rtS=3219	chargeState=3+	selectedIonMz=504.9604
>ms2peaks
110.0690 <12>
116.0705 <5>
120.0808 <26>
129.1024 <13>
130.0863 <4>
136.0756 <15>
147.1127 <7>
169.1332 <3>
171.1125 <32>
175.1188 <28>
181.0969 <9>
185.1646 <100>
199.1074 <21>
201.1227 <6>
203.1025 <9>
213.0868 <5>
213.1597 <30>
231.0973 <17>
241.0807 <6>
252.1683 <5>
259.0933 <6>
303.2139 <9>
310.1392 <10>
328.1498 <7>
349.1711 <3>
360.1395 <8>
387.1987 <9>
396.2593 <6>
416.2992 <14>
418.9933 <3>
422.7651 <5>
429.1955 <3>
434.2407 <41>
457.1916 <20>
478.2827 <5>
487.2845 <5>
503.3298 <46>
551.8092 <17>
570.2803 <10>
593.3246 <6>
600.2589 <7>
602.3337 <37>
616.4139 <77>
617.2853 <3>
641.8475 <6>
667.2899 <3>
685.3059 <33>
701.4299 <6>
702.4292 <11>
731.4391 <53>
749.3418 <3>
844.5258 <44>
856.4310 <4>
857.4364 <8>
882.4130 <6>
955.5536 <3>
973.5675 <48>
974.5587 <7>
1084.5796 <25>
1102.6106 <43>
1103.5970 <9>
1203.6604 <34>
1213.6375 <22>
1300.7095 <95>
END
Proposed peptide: VLPTEELDLSLKR - confident, 99%
Modified residues: none; Elemental formula: C67H117N17O22; Precursor error: +2.3 ppm; Explained intensity: 81%; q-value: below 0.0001; Protein's organism: Sordaria macrospora; Observed mass: 1511.859 Da
Annotation:
171.1125: internal-PT-28
175.1188: y1
181.0969: internal-PT-18
185.1646: a2
199.1074: internal-PT
201.1227: internal-LS
203.1025: internal-TE-28
213.0868: internal-TE-18
213.1597: b2
231.0973: internal-TE
241.0807: internal-EE-18
252.1683: y4^2
259.0933: internal-EE
303.2139: y2
310.1392: internal-PTE-18
328.1498: internal-PTE
360.1395: internal-TEE
416.2992: y3
422.7651: y7^2
434.2407: y11^3
457.1916: internal-PTEE
478.2827: y8-18^2
487.2845: y8^2
503.3298: y4
551.8092: y9^2
570.2803: internal-PTEEL
593.3246: y10-18^2
602.3337: y10^2
616.4139: y5
641.8475: y11-18^2
685.3059: internal-PTEELD
731.4391: y6
844.5258: y7
955.5536: y8-18
973.5675: y8
1102.6106: y9
1203.6604: y10
1300.7095: y11

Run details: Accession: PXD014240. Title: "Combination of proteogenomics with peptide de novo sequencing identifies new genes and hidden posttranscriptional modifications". In terms of species, the sample is from Sordaria macrospora. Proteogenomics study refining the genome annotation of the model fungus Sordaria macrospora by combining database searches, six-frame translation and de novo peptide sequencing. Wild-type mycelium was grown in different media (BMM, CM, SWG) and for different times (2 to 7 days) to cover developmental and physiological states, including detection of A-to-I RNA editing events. Sample conditions: strain: R19027 (wild type); genotype: wild type; genome: PRJNA391581; material: mycelium; time: 7 days; medium: BMM liquid medium; method: trypsin digestion, pH 8. The protease here was trypsin.